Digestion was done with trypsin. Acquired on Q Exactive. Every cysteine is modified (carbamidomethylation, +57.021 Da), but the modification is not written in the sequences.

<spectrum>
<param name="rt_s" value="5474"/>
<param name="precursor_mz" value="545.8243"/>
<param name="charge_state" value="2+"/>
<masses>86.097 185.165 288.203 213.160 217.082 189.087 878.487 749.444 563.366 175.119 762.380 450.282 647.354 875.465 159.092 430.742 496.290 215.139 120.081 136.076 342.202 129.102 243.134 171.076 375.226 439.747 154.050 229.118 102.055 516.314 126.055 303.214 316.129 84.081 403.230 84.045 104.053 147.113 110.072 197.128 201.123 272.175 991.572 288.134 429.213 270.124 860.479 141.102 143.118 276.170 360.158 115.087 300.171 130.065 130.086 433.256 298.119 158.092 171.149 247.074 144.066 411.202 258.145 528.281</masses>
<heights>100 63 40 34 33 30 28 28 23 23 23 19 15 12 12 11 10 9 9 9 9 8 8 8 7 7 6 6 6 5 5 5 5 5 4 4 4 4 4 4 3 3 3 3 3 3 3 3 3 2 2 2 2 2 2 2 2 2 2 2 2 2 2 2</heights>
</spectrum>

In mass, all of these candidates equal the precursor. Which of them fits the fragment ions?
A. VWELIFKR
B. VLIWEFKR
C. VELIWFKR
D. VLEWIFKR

D. Matched b and y ions stand at 7 for A, 8 for B, 9 for C and 13 for D.

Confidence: confident, 99%
Labelled peaks: Imm-E-H2O at 84.045, Imm-K-NH3 at 84.081, Imm-L/I at 86.097, Imm-E at 102.055, Imm-F at 120.081, y1-NH3 at 158.092, Imm-W at 159.092, y1 at 175.119, a2 at 185.165, b2 at 213.160, int. LE-CO at 215.139, int. LE at 243.134, int. WI-CO at 272.175, int. FK at 276.170, int. EW-CO at 288.134, int. EW-H2O at 298.119, int. WI at 300.171, y2 at 303.214, int. EW at 316.129, b3 at 342.202, y5²⁺ at 375.226, int. LEW-H2O at 411.202, int. LEW at 429.213, y6-H2O²⁺ at 430.742, y3-NH3 at 433.256, y6²⁺ at 439.747, y3 at 450.282, y7²⁺ at 496.290, b4 at 528.281, y4 at 563.366, y5 at 749.444, y6-H2O at 860.479, y6 at 878.487, y7 at 991.572
Apparently also in the isolation window: SEIDMLDIR (2+, m/z 546.27): b2 at 217.082, y2 at 288.203, y3 at 403.230, y4 at 516.314, y5 at 647.354, y6 at 762.380, y7 at 875.465